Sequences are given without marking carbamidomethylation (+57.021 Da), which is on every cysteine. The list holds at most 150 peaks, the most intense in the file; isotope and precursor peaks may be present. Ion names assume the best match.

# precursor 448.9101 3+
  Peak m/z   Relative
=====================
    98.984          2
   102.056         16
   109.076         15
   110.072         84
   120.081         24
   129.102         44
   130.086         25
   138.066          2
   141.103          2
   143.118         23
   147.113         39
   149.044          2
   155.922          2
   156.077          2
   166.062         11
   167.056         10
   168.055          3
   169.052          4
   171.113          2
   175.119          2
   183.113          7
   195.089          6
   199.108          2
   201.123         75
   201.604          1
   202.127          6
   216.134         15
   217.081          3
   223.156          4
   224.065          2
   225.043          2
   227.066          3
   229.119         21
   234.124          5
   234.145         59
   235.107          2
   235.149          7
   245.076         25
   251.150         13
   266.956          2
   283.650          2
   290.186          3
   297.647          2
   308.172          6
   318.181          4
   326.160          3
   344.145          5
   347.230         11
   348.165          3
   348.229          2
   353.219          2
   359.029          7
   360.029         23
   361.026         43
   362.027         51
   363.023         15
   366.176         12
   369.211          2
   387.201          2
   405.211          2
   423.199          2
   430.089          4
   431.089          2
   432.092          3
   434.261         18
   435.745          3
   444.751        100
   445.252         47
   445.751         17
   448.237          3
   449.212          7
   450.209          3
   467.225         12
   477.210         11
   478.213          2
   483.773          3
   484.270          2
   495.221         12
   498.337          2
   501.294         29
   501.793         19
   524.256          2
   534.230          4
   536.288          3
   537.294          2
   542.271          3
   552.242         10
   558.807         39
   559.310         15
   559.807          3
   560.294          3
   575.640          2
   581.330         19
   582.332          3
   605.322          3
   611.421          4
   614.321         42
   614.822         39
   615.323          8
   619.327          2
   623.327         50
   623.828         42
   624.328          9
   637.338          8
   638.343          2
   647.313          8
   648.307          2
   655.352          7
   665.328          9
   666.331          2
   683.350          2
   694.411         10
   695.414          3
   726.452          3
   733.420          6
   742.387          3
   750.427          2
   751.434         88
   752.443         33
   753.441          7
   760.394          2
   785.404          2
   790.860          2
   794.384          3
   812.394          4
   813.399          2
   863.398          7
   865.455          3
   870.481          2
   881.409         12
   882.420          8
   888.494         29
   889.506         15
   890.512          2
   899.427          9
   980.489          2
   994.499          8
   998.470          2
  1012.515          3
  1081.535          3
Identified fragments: 147.113: y1+ +K, 234.145: y2+ +S, 347.230: y3+ +L, 434.261: y4+ +S, 581.330: y5+ +F, 694.411: y6+ +L, 751.434: y7+ +G, 888.494: y8+ +H, 444.751: y8++, 501.294: y9++ +I, 558.807: y10++ +D, 623.327: y11++ +E, 229.119: b2+ +VE, 344.145: b3+ +D, 297.647: b5++ +IH, 326.160: b6++ +G, 129.102: y1-H2O+, 130.086: y1-NH3+, 216.134: y2-H2O+, 733.420: y7-H2O+, 870.481: y8-H2O+, 435.745: y8-H2O++, 614.321: y11-H2O++, 980.489: b9-H2O+, 201.123: a2+, 143.118: GL-CO internal, 171.113: GL internal, 195.089: HG internal, 217.081: ED-CO internal, 223.156: IH-CO internal, 227.066: ED-H2O internal, 235.107: FS internal, 245.076: ED internal, 251.150: IH internal, 308.172: IHG internal, 318.181: GLF internal, 366.176: DIH internal, 405.211: GLFS internal, 423.199: DIHG internal, 495.221: EDIH internal, 102.056: Imm-E, 110.072: Imm-H, 120.081: Imm-F, 202.127: a2+ 13C, 235.149: y2+ 13C, 445.252: y8++ 13C, 445.751: y8++ 13C2, 501.793: y9++ 13C, 559.310: y10++ 13C, 559.807: y10++ 13C2, 582.332: y5+ 13C, 614.822: y11-H2O++ 13C, 615.323: y11-H2O++ 13C2, 623.828: y11++ 13C, 624.328: y11++ 13C2, 695.414: y6+ 13C, 752.443: y7+ 13C, 753.441: y7+ 13C2
Proposed sequence: VEDIHGLFSLSK (confidence 99%)
Molecular formula: C61H97N15O19
Explained intensity: 73%
Bond coverage: 11 of 11
From protein: Eukaryotic translation initiation factor 3 subunit A (EIF3A, Q14152)
Position in protein: 253-264
Organism: Homo sapiens
Order taken from the database: none

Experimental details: Material from Homo sapiens was analysed. The sample: run type: fraction series; strain: Hep3B; material: cells; health: hepatocellular carcinoma; method: Q Exactive, data-dependent LC-MS/MS; fraction: fraction 10. Peptides were fragmented with HCD.